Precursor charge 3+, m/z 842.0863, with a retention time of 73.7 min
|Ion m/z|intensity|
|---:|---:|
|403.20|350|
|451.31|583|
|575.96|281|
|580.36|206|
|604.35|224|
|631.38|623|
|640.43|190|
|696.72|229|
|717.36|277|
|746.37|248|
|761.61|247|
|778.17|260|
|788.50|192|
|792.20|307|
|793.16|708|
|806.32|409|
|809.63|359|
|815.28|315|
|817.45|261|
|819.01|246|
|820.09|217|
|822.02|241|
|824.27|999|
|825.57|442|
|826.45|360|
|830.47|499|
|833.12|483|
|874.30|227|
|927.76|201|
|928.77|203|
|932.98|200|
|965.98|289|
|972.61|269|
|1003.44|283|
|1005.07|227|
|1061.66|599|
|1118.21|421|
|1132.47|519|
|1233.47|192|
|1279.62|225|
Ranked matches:
* (tmtpro)-DIALGM(ox)QTEIEEQDDILDR | near certain
Error: +1.4 ppm | Matched intensity: 38% | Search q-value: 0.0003 | Protein: Synaptosomal-associated protein 29 (SNAP29, O95721) | Residues: 218-236 | Order not shown by the fragments: D1-A3, G5-T8, D18-R19
Peak labels: {"403.20": "y3 +LDR", "631.38": "y5 +DI", "746.37": "y6 +D", "874.30": "y7 +Q", "1003.44": "y8 +E", "1132.47": "y9 +E", "604.35": "b3 +(tmtpro)-DIA", "717.36": "b4 +L", "575.96": "b8^2+", "1279.62": "b9 +E", "640.43": "b9^2+", "696.72": "b10^2+ +I", "761.61": "b11^2+ +E", "1005.07": "b15^2+", "1061.66": "b16^2+ +I", "1118.21": "b17^2+ +L"}

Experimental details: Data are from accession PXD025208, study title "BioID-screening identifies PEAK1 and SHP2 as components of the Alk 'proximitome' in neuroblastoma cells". The sample originates from Homo sapiens. Recorded for this sample: strain: neuroblastoma cell line expressing inducible ALK-BirA*; material: cells; extract: streptavidin pull-down of biotinylated proteins. The protease used was trypsin. Instrument: Orbitrap Fusion Lumos; fragmentation: CID. Fragment masses are of low resolution, good to about 0.5 m/z.